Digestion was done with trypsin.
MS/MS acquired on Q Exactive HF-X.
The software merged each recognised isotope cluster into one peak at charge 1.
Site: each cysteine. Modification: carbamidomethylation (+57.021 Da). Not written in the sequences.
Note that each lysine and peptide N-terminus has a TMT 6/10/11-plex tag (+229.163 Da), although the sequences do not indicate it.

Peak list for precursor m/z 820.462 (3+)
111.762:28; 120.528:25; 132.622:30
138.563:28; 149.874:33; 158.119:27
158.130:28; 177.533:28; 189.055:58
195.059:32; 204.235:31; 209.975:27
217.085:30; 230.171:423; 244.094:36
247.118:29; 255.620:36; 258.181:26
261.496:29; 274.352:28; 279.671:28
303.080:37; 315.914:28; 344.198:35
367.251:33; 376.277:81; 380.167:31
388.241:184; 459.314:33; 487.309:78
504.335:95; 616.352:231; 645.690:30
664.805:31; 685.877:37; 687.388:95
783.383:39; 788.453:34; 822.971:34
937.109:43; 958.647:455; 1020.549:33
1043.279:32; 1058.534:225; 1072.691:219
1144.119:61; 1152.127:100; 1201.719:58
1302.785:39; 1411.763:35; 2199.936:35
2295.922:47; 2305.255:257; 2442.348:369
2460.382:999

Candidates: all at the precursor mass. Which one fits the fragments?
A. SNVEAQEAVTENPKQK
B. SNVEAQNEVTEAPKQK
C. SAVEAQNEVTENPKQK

Answer: C, SAVEAQNEVTENPKQK. How many b and y ions match? 7 for A, 3 for B and 11 for C.

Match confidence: 0.99
Assignments: 958.647: y4, 230.171: tag ion, 616.352: b4, 1058.534: b8, 1072.691: y5, 388.241: b2, 504.335: y2, 687.388: b5, 376.277: y1, 487.309: b3, 1302.785: y7, 822.971: y10 2+, 459.314: a3